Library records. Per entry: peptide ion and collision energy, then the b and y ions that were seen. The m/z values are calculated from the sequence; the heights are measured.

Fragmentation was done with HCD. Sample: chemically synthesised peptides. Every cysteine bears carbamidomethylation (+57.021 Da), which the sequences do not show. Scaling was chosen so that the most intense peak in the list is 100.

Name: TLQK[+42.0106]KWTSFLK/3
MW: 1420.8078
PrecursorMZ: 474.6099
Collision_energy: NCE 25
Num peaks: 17
147.113 5 y1
215.139 22 b2
260.197 3 y2
343.198 2 b3
407.265 2 y3
414.242 3 b6^2
455.263 3 y7^2
464.766 1 b7^2
494.297 8 y4
513.303 3 b4
540.316 24 y8^2
595.345 74 y5
604.345 100 y9^2
641.398 2 b5
660.887 29 y10^2
781.424 8 y6
909.519 3 y7

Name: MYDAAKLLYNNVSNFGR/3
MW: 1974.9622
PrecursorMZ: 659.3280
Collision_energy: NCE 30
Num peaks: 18
175.119 5 y1
232.140 10 y2
295.111 18 b2
379.209 8 y3
410.138 21 b3
481.175 5 b4
493.252 18 y4
552.212 8 b5
580.284 100 y5
679.352 41 y6
712.886 10 y12^2
748.404 8 y13^2
783.923 6 y14^2
793.395 62 y7
841.436 9 y15^2
907.438 11 y8
922.968 9 y16^2
1069.539 35 b9

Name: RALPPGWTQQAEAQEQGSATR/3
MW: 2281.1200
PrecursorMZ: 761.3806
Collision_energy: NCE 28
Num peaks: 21
175.119 33 y1
341.230 100 b3
491.257 56 y5
568.304 33 b10^2
592.357 33 b6
603.823 67 b11^2
619.316 67 y6
703.862 22 b13^2
748.358 67 y7
752.853 44 y14^2
778.436 56 b7
876.417 78 y8
879.484 22 b8
947.454 89 y9
971.456 44 y18^2
1003.988 22 b19^2
1007.542 22 b9
1076.497 67 y10
1135.601 22 b10
1147.534 56 y11
1275.592 33 y12

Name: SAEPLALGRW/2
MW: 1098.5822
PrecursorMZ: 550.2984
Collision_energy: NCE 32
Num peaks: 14
159.076 38 b2
205.097 3 y1
288.119 9 b3
361.198 2 y2
385.172 2 b4
406.742 43 y7^2
418.220 28 y3
498.256 1 b5
531.304 30 y4
569.293 2 b6
602.341 67 y5
715.425 29 y6
812.478 100 y7
941.520 8 y8

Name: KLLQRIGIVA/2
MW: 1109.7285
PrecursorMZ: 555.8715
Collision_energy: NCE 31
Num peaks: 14
189.123 22 y2
242.186 14 b2
355.270 11 b3
405.271 12 b7^2
461.813 63 b8^2
511.348 58 b9^2
628.414 10 y6
639.430 4 b5
752.514 5 b6
756.473 29 y7
809.536 8 b7
869.557 100 y8
922.620 25 b8
982.641 65 y9

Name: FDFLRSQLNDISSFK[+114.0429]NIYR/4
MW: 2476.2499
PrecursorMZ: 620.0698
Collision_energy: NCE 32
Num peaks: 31
175.119 24 y1
263.103 66 b2
338.182 45 y2
404.227 10 y5^2
410.171 8 b3
447.727 4 b7^2
451.266 22 y3
477.761 20 y6^2
504.269 4 b8^2
521.277 17 y7^2
564.793 20 y8^2
565.309 83 y4
618.804 15 b10^2
621.336 10 y9^2
652.341 4 y15^3
678.849 6 y10^2
679.356 11 b5
690.036 6 y16^3
735.870 8 y11^2
739.059 14 y17^3
777.401 8 y18^3
792.412 5 y12^2
807.447 57 y5
894.447 25 b7
954.516 34 y6
1007.531 9 b8
1041.548 51 y7
1128.580 100 y8
1236.601 12 b10
1241.664 9 y9
1356.691 5 y10

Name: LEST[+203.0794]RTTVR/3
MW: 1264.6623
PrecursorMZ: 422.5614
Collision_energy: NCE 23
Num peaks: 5
175.119 5 y1
243.134 12 b2
468.759 3 y6^2
512.275 100 y7^2
576.796 51 y8^2

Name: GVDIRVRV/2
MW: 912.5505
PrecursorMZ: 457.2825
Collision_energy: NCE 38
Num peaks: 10
157.097 24 b2
265.182 2 y4^2
272.124 13 b3
274.187 9 y2
321.724 100 y5^2
373.256 13 y3
379.238 5 y6^2
398.743 5 b7^2
541.309 7 b5
640.378 4 b6

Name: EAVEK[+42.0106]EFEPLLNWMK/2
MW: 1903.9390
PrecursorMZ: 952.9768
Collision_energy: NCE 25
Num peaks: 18
147.113 6 y1
278.153 7 y2
300.155 27 b3
429.198 26 b4
464.233 6 y3
578.276 24 y4
599.304 20 b5
691.360 7 y5
728.346 10 b6
738.881 18 y11^2
803.403 10 y12^2
852.937 10 y13^2
901.496 100 y7
1004.457 22 b8
1030.539 28 y8
1177.607 68 y9
1306.650 57 y10
1476.755 27 y11

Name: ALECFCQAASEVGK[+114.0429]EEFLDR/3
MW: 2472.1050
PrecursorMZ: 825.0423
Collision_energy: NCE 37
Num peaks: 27
175.119 56 y1
185.128 66 b2
290.146 19 y2
314.171 14 b3
403.230 20 y3
474.202 6 b4
525.764 8 y7^2
550.298 43 y4
554.275 6 y8^2
603.809 5 y9^2
621.270 6 b5
679.341 43 y5
711.847 2 y11^2
747.365 2 y12^2
781.301 2 b6
808.384 64 y6
909.359 4 b7
980.396 4 b8
1050.521 21 y7
1107.543 100 y8
1206.611 37 y9
1335.654 16 y10
1422.686 38 y11
1493.723 29 y12
1564.760 17 y13
1692.819 5 y14
1852.849 2 y15